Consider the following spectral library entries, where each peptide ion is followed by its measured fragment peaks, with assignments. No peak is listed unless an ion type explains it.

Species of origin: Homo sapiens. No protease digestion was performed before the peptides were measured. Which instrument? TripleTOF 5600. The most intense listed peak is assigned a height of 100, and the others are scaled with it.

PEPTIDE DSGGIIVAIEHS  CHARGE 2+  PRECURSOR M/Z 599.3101
110.07	32	imm H
317.10	52	b(4)
372.15	22	y(3)
402.20	22	a(5)
430.19	43	b(5)
556.28	44	y(5)
655.34	55	y(6)
750.41	22	y(7)-H2O
768.42	100	y(7)
881.52	21	y(8)
995.55	22	y(10)
How sure: 99%

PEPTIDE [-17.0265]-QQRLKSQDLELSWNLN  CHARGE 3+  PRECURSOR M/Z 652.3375
246.15	79	y(2)
396.19	49	b(3)
509.29	60	b(4)
922.47	28	y(15) 2+
967.51	29	b(8)
1080.59	32	b(9)
1209.61	30	b(10)
1322.71	49	b(11)
1391.74	53	b(12)-H2O
1409.74	100	b(12)
1709.87	74	b(14)
How sure: 99%

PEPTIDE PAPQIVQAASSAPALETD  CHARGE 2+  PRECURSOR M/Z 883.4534
141.10	28	a(2)
235.09	27	y(2)
339.20	100	internal-PQI
394.20	32	b(4)
411.23	53	internal-PALE
507.30	52	b(5)
512.27	27	internal-PALET
606.36	52	b(6)
627.30	23	y(6)-H2O
645.31	74	y(6)
716.34	19	y(7)
734.41	19	b(7)
805.46	39	b(8)
876.48	19	b(9)
963.54	30	b(10)
1103.59	25	b(12)-H2O
1121.61	28	b(12)
1289.69	22	b(14)
How sure: 99%

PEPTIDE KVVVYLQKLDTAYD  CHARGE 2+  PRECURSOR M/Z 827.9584
136.08	100	imm Y
297.11	20	y(2)
327.24	27	b(3)
426.31	26	b(4)
589.37	21	b(5)
702.45	17	b(6)
761.43	25	b(13) 2+
825.40	22	y(7)
958.61	24	b(8)
1186.70	16	b(10)
1229.59	17	y(10)
1328.70	23	y(11)
1427.72	17	y(12)
1654.91	54	prec
How sure: 99%